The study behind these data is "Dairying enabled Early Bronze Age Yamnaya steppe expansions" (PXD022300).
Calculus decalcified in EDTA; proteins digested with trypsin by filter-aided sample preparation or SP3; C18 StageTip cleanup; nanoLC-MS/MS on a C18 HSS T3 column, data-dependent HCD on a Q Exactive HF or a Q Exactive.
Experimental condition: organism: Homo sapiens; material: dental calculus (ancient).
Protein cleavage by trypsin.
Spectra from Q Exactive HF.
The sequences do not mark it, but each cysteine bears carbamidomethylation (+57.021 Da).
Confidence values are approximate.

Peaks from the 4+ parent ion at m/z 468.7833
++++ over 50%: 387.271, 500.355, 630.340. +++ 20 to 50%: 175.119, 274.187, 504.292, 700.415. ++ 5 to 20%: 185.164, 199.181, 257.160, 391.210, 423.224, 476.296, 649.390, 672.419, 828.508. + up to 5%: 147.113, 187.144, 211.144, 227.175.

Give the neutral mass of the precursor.
M = (m/z − 1.00728) × 4 = 1871.104 Da.

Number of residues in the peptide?
Length: 16 residues.

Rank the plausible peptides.
SRFLPVKTTNDLLLVR, almost certain, 99%

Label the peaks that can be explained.
ion	m/z
y4	500.36
y3	387.27
b11++	630.34
b4	504.29
y1	175.12
b6	700.42
y2	274.19
b7	828.51
a6	672.42
internal LL-CO	199.18
b3	391.21
y2-NH3	257.16
a4	476.30
internal LP	211.14
internal LL	227.18

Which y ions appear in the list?
y1, y2, y3 and y4.

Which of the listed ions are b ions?
b3, b4, b6, b7 and b11.